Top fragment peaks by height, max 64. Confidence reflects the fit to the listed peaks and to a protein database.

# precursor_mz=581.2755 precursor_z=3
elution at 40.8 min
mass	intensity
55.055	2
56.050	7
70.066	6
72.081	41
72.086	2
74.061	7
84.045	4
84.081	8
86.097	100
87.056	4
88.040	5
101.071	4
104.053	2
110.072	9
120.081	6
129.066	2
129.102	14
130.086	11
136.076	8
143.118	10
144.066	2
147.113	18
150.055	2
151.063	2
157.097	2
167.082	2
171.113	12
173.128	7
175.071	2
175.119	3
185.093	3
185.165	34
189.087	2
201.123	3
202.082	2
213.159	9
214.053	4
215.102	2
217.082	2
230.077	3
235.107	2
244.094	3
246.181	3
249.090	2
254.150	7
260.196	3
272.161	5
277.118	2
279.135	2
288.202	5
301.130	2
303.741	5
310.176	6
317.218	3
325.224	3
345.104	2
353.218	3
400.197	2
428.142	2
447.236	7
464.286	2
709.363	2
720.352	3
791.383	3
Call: LVDNDTM(ox)LDYVHYK (confidence 90%)
Formula: C77H116N18O26S | Theoretical neutral mass: 1740.8029 Da | Precursor error: +1.0 ppm | Intensity explained: 68% | Cleavages seen: 5 of 13 | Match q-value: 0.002 | Residues the ladder does not order: L1-V2, D3-D9, Y10-V11
Fragment assignments: imm V at 72.081; y1 2+ at 74.061; imm K-NH3 at 84.081; imm L/I at 86.097; imm N at 87.056; imm D at 88.040; imm M at 104.053; imm H at 110.072; y1-H2O at 129.102; y1-NH3 at 130.086; imm Y at 136.076; y1 at 147.113; a2 at 185.165; int. DT-CO at 189.087; int. DN-CO at 202.082; b2 at 213.159; int. VD at 215.102; int. DT at 217.082; int. DN at 230.077; int. TM(ox) at 249.090; int. HY at 301.130; y2 at 310.176; int. DND at 345.104; int. YVH at 400.197; y3 at 447.236; y5 at 709.363

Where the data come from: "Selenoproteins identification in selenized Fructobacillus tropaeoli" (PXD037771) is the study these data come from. This sample is of Fructobacillus tropaeoli origin. The study examines how the lactic acid bacterium Fructobacillus tropaeoli CRL 2034 makes selenoproteins. Cells were grown with 0 or 5 ppm selenium, and their cell-free extracts were separated by size-exclusion chromatography with selenium detection by ICP-MS. The main selenium peak was then digested and analysed by shotgun proteomics. Conditions of this sample: strain: CRL 2034; material: cell-free extract; medium: MRSf; time: 24 h growth; extract: size-exclusion chromatography selenium peak fraction, trypsin digest. The protease here was trypsin. The fragmentation method was HCD, and the measurements were made on Q Exactive HF.